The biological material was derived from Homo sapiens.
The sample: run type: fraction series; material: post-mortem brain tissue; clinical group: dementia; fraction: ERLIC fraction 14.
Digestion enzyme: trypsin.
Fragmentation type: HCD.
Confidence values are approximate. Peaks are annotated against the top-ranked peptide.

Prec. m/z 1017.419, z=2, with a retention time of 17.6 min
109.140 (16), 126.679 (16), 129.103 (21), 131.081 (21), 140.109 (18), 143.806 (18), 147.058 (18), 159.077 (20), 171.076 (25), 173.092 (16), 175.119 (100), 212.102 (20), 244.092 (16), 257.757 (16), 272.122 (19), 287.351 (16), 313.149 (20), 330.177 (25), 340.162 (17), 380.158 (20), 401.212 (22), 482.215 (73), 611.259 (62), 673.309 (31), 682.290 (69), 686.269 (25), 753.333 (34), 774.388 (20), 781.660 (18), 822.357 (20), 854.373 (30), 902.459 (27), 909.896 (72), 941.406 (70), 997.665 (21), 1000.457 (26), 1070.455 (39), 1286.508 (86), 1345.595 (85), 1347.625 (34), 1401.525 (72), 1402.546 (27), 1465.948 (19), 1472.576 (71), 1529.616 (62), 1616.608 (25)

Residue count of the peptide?
20 residues.

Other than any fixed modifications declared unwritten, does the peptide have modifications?
Yes, it carries deamidation on N9 and carbamidomethylation on C19.

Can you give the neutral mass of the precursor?
Neutral mass: 2032.823 Da; formula: (m/z − 1.00728) × 2.

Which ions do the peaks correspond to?
175.119 = y1 +R | 482.215 = y3 +FC(+57.02) | 611.259 = y4 +E | 682.290 = y5 +A | 753.333 = y6 +A | 854.373 = y7 +T | 941.406 = y8 +S | 1070.455 = y9 +E | 1286.508 = y11 +SE | 1472.576 = y13 +AN(+0.98) | 1529.616 = y14 +G | 173.092 = b2 +AT | 212.102 = b3-H2O | 313.149 = b4-H2O | 131.081 = internal-TG-CO | 159.077 = internal-TG | 244.092 = internal-GAN(+0.98) | 272.122 = internal-AAE

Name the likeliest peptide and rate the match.
ATGTSSGAN(+0.98)SEESTAAEFC(+57.02)R - 99%

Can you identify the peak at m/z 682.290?
m/z 682.290 is due to y5, that is, the last 5 residues (AEFCR), charge 1+.

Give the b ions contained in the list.
b2.

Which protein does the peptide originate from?
Stromal interaction molecule 1 (STIM1, Q13586), residues 31 to 50.

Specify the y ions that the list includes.
y1, y3, y4, y5, y6, y7, y8, y9, y11, y13 and y14.